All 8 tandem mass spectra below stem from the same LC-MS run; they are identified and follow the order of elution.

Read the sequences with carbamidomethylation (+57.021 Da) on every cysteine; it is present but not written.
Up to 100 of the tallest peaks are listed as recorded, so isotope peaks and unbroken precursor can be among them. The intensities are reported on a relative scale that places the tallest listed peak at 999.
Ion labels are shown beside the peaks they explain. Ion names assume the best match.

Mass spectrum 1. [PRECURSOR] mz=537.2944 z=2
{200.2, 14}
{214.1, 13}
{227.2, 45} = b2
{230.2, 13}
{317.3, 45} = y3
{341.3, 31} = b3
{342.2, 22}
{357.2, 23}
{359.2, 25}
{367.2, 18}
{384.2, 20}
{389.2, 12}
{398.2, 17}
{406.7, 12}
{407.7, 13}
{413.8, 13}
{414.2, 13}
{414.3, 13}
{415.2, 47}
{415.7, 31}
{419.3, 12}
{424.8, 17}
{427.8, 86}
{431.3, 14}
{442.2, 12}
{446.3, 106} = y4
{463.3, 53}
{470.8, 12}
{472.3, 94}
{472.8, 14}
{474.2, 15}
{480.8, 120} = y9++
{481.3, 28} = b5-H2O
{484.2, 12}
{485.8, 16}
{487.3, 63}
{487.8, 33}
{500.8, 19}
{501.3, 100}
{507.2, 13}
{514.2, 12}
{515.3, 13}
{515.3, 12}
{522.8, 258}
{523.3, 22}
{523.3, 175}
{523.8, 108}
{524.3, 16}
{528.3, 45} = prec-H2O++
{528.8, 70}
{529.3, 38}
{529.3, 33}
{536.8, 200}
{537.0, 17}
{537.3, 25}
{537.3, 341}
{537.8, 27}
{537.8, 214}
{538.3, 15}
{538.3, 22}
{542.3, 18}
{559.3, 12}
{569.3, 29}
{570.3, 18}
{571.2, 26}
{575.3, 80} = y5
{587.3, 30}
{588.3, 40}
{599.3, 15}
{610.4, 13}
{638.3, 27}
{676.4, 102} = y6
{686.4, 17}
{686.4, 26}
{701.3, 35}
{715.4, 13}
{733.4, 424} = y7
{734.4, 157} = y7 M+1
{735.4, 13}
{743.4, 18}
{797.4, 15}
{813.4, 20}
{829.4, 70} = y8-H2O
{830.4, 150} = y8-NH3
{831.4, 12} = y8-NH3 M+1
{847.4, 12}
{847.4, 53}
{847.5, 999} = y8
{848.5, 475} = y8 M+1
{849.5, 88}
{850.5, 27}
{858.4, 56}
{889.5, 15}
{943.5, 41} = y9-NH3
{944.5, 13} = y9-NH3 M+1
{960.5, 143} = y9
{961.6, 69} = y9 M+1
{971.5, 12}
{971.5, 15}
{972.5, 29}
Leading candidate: LLNGTEEGLK 99%
Elemental formula: C46H80N12O17 | Matched intensity: 50% | Protein match: Endoplasmic reticulum transmembrane helix translocase (SPF1, P39986) | Taxon: Saccharomyces cerevisiae | Stretches of unproven order: G8-K10

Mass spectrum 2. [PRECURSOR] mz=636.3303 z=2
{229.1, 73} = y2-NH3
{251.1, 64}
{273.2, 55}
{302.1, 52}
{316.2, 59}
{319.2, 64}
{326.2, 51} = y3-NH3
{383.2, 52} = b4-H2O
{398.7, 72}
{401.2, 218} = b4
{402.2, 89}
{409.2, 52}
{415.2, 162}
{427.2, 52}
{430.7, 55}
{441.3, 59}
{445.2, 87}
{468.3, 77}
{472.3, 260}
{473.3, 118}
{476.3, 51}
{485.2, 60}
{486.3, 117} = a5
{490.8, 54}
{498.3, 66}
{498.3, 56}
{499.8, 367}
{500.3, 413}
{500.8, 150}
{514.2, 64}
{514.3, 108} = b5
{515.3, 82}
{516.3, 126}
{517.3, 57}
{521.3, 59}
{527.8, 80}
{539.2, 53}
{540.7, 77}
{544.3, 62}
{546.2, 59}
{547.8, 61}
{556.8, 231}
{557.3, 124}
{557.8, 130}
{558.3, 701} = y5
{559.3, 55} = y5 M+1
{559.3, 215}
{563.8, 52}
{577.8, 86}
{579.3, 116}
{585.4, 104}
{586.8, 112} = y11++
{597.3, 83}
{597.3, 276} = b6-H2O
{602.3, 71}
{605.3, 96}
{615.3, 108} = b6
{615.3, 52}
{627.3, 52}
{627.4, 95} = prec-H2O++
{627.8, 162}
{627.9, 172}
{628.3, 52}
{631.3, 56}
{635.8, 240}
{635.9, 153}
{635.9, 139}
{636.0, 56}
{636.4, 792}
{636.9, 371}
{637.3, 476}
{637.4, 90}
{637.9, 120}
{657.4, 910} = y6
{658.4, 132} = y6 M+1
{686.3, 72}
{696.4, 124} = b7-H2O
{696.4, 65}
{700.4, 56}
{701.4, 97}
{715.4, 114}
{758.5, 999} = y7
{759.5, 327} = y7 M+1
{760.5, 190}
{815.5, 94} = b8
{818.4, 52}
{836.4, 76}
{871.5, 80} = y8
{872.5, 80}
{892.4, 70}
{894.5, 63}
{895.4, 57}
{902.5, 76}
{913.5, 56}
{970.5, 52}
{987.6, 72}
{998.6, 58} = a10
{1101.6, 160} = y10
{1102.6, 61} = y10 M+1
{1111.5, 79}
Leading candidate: VADDLTVTNPAR 99%
Elemental formula: C53H90N16O20 | Matched intensity: 35% | Protein match: Enolase 2 (ENO2, P00925) | Taxon: Saccharomyces cerevisiae | Stretches of unproven order: N9-R12

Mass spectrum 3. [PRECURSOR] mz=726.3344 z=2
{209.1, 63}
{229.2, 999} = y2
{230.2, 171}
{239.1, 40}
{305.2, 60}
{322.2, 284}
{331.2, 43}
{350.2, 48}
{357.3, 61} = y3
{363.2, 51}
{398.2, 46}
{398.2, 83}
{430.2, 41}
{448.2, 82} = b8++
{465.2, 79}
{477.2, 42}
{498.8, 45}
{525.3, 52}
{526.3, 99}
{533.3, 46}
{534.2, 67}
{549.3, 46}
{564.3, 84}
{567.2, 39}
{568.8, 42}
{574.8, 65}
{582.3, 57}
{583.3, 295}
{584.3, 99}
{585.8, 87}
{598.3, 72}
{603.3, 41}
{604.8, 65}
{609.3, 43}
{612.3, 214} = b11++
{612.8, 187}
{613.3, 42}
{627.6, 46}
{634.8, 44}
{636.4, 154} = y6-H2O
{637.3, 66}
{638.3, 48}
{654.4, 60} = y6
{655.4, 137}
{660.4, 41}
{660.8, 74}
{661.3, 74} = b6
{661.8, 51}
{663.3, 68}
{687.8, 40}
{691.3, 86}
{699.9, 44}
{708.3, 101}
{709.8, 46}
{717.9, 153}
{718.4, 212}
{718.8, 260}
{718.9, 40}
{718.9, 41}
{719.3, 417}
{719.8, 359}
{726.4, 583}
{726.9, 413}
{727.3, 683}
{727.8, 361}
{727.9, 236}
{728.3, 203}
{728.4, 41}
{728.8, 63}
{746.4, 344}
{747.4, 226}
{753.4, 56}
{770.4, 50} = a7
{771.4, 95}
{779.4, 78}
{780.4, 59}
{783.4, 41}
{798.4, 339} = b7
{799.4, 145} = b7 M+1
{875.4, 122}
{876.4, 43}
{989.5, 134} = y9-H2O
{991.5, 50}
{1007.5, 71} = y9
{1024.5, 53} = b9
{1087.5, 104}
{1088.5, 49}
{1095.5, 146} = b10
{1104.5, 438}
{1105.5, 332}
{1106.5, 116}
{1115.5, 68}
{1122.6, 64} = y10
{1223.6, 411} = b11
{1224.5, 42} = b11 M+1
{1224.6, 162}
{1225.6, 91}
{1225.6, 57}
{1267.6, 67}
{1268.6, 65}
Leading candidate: TDIDSEHPEAQPL 99%
Elemental formula: C61H94N16O25 | Matched intensity: 23% | Protein match: Uncharacterized vacuolar membrane protein YNL115C (YNL115C, P53925) | Taxon: Saccharomyces cerevisiae | Stretches of unproven order: T1-I3, S5-E6, P12-L13

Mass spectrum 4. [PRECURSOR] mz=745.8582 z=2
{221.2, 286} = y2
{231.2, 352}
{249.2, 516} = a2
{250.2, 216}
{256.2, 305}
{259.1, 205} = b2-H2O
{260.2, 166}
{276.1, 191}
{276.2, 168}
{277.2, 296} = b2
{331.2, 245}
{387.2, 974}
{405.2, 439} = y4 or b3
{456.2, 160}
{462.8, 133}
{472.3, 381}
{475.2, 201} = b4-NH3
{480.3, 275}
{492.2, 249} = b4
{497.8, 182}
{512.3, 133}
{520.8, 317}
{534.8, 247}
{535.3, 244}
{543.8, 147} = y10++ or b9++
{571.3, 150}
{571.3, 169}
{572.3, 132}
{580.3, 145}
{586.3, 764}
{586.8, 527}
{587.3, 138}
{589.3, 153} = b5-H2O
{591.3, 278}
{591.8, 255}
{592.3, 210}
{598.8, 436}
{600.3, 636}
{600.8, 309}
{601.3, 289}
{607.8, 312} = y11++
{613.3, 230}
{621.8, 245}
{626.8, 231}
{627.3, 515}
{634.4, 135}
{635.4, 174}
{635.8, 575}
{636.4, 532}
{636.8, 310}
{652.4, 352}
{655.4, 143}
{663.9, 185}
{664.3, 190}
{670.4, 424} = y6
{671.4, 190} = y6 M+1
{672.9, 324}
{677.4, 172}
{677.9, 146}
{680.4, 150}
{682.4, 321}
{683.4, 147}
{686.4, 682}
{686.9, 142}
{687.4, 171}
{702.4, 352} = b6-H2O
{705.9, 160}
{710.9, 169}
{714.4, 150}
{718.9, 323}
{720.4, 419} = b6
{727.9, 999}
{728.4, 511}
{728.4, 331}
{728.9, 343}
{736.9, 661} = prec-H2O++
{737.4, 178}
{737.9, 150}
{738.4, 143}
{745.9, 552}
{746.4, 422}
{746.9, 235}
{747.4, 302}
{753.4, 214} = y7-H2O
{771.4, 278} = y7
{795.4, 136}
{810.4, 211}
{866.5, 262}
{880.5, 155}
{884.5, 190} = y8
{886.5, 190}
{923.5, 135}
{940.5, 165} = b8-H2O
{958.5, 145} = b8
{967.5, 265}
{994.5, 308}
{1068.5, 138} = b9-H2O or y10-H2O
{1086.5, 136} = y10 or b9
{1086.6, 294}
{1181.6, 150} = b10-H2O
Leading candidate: EFQSDLTHQLATT 99%
Elemental formula: C64H99N17O24 | Matched intensity: 22% | Protein match: Cysteine proteinase 1, mitochondrial (LAP3, Q01532) | Taxon: Saccharomyces cerevisiae | Stretches of unproven order: E1-F2, Q3-S4, Q9-A11

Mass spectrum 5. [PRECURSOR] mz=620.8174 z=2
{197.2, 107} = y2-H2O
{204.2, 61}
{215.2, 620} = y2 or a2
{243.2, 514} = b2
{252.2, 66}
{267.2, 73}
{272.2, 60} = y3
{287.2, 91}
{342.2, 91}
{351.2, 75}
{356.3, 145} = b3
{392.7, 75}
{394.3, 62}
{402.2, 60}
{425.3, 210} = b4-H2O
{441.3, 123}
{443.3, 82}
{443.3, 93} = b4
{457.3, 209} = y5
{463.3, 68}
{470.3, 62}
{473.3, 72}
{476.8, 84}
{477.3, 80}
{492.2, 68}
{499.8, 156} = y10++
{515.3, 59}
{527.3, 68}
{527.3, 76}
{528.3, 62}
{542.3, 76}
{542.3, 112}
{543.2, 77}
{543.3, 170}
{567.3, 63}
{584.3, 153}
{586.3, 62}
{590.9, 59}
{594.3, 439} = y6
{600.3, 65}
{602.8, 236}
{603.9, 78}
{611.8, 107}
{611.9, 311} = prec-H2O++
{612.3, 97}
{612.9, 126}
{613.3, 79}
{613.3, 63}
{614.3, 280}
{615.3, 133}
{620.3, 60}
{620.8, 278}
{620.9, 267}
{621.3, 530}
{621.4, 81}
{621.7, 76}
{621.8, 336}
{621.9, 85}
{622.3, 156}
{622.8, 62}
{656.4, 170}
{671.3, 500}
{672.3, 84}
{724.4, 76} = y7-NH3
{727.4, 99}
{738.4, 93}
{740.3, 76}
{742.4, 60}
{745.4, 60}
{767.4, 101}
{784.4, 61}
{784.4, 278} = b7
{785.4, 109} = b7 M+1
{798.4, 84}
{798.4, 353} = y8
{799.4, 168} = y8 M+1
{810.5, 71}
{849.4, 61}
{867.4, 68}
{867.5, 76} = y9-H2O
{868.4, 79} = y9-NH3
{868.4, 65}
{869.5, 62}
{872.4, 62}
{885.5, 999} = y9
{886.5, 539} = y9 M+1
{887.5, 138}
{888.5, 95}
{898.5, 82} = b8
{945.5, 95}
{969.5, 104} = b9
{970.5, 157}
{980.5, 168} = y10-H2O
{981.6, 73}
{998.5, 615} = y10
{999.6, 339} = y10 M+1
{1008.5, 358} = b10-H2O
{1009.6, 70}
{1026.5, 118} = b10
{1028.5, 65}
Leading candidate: EILSGFHNAGPV 99%
Elemental formula: C56H85N15O17 | Matched intensity: 48% | Protein match: Large ribosomal subunit protein P1B (RPP1B, P10622) | Taxon: Saccharomyces cerevisiae | Stretches of unproven order: E1-I2, G5-F6, P11-V12

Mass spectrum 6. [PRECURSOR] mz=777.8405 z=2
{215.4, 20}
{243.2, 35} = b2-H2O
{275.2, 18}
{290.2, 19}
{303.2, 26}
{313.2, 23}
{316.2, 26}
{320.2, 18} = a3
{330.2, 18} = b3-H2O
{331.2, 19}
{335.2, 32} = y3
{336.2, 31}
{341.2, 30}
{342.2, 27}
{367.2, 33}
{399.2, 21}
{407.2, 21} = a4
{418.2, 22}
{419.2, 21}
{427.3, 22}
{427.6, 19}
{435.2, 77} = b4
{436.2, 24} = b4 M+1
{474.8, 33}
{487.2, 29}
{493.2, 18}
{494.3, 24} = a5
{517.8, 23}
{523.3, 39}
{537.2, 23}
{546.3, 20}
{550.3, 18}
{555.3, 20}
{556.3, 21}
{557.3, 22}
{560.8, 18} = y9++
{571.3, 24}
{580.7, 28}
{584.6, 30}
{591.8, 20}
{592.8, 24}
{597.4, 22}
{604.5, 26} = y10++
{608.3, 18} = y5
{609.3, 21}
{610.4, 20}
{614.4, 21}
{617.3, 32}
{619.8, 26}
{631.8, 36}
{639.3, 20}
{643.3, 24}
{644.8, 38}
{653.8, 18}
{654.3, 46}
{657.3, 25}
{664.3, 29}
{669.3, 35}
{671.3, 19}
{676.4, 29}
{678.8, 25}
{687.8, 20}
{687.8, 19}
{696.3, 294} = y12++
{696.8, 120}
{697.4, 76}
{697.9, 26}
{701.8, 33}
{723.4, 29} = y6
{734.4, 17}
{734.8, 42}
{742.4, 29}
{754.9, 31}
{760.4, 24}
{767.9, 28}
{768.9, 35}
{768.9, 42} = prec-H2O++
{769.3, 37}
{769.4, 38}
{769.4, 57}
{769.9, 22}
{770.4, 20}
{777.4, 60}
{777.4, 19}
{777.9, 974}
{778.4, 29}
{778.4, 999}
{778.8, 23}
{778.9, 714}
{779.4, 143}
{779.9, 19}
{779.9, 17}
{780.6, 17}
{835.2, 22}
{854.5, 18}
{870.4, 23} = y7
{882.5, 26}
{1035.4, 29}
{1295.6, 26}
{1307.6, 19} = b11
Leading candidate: YPSSSYFDSWSTK 99%
Elemental formula: C72H95N15O24 | Matched intensity: 12% | Protein match: Meiotic sister chromatid recombination protein 1 (MSC1, Q03104) | Taxon: Saccharomyces cerevisiae | Stretches of unproven order: P2-S3, S5-Y6, S9-W10, T12-K13

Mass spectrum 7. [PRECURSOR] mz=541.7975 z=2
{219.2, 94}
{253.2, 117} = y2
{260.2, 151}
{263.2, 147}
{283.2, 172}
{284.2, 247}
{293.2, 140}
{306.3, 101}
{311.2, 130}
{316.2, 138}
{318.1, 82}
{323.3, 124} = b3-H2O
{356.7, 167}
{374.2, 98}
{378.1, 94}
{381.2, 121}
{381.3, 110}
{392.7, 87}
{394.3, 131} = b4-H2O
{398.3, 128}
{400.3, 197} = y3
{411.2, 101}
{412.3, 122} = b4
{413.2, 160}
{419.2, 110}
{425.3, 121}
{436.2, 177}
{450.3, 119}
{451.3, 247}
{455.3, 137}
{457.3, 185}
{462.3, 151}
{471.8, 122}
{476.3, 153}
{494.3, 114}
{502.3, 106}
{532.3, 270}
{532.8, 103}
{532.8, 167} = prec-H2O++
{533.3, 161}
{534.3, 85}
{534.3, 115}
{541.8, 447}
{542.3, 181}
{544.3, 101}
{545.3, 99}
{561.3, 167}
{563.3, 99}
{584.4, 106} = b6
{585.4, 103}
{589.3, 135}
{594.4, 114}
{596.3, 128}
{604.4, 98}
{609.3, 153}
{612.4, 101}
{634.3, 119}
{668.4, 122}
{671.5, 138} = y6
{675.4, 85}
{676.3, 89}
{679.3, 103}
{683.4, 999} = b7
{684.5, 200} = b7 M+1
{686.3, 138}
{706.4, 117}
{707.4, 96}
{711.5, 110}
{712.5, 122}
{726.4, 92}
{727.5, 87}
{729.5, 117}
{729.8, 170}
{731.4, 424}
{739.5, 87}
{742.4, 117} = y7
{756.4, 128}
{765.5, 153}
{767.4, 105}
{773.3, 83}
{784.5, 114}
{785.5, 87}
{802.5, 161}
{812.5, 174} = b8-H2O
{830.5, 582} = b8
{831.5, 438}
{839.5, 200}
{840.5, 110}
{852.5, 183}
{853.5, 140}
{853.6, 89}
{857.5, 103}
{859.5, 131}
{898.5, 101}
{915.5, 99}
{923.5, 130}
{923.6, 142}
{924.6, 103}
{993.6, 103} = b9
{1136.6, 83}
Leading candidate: KLVADGVFYA 98%
Elemental formula: C52H79N11O14 | Matched intensity: 22% | Protein match: Small ribosomal subunit protein uS3 (RPS3, P05750) | Taxon: Saccharomyces cerevisiae | Stretches of unproven order: K1-V3, D5-G6

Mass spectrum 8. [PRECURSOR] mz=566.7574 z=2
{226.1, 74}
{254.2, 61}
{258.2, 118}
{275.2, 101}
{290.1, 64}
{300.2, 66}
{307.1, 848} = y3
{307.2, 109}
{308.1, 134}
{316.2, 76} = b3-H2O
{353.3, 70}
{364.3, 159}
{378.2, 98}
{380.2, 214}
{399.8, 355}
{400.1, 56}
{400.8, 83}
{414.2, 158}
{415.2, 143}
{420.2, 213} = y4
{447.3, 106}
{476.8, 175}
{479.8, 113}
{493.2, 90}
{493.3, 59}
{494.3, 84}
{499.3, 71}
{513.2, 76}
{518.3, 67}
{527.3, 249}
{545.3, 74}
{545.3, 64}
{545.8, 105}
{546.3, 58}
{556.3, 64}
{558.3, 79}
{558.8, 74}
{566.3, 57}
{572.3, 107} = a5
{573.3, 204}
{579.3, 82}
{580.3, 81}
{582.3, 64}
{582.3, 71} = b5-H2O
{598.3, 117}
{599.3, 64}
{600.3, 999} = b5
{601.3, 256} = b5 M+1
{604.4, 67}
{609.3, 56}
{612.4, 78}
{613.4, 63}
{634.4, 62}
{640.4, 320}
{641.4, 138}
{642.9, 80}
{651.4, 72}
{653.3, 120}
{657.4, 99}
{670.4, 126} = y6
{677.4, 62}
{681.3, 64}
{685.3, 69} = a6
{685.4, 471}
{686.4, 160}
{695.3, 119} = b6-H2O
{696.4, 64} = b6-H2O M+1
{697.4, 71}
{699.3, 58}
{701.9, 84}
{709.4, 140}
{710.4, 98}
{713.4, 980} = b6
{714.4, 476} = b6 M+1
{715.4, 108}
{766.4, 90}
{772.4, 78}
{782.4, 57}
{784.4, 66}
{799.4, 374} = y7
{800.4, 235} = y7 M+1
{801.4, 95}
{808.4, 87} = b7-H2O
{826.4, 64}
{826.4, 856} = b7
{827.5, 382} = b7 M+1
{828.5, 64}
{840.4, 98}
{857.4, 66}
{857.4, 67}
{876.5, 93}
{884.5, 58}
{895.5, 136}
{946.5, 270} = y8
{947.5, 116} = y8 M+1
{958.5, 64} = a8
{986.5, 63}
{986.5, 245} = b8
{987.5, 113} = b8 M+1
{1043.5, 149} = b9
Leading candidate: DAFEHLLCGA 99%
Elemental formula: C49H73N13O16S | Matched intensity: 48% | Protein match: Dihydroorotate dehydrogenase (fumarate) (URA1, P28272) | Taxon: Saccharomyces cerevisiae | Stretches of unproven order: D1-A2

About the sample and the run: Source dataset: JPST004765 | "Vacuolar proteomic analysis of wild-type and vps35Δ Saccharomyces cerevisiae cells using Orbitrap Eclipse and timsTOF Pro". Sampled organism(s): Saccharomyces cerevisiae. Label-free proteomics of vacuoles isolated from wild-type and vps35Δ (retromer-deficient) Saccharomyces cerevisiae BY4741 cells harvested at stationary phase. The aim is to identify retromer cargoes that accumulate on vacuoles when retromer fails and that promote vacuolar membrane curvature linked to lipid droplet degradation. Sample details: strain: BY4741; material: isolated vacuoles; genotype: wild type; time: stationary phase. Enzymatic digestion was performed using trypsin. Expect fragment mass errors of up to 0.5 m/z.